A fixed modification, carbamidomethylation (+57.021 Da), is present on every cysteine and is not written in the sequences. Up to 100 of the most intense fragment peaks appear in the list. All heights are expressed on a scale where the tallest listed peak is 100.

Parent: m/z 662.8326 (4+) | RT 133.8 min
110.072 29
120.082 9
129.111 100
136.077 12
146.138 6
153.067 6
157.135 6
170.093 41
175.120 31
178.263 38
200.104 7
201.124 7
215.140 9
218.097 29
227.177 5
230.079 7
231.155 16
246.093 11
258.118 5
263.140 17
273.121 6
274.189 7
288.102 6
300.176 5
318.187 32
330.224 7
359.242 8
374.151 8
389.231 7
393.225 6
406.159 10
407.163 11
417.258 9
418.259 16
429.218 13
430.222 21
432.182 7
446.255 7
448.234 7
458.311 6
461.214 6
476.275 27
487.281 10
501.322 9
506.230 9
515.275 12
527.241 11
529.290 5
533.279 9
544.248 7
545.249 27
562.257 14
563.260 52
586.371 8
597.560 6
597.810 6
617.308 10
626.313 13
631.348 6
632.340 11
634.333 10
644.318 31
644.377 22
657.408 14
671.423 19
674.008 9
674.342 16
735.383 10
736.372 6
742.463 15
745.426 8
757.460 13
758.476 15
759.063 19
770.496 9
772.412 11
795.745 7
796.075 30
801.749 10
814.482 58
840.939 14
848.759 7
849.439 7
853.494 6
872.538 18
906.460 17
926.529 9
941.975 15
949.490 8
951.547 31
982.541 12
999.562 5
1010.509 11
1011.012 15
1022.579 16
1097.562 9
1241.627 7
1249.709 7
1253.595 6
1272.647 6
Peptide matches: {"NMQAALHAMHYMNLAHGLGVEAIR": 0.99}
Mods: none
Mass error: +3.0 ppm
Intensity explained: 34%
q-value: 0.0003
Protein: Beta-glucosidase (bglSch, Q2K441)
Position in protein: 191-214
Organism: Rhizobium etli
Precursor neutral mass: 2647.301 Da
Peak assignments: y1 175.120, y3 359.242, y6 644.377, y7 757.460, y8 814.482, y9 951.547, y9²⁺ 476.275, y10 1022.579, y12 1249.709, y14²⁺ 772.412, y14³⁺ 515.275, y15²⁺ 840.939, y16²⁺ 906.460, y17²⁺ 941.975, y18²⁺ 1010.509, y18³⁺ 674.008, y20³⁺ 735.383, y21³⁺ 759.063, y22³⁺ 801.749, b2 246.093, b3 374.151, b10-H2O²⁺ 544.248, a2 218.097, internal AALH 393.225, imm(H) 110.072, imm(Y) 136.077, y18³⁺ iso1 674.342, y18²⁺ iso1 1011.012

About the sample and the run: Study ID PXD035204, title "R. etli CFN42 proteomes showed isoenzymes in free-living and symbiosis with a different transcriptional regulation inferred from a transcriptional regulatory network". The analysed material came from Rhizobium etli CFN 42. Comparative proteomics of Rhizobium etli CFN42 grown free-living for 6 h in ammonium-succinate minimal medium versus bacteroids isolated from Phaseolus vulgaris nodules at 18 days post-inoculation. Protein profiles were used to identify condition-specific isoenzymes and to infer transcriptional regulatory networks for each state. The proteins were cleaved with trypsin. The spectra come from LTQ, and fragmentation was by HCD.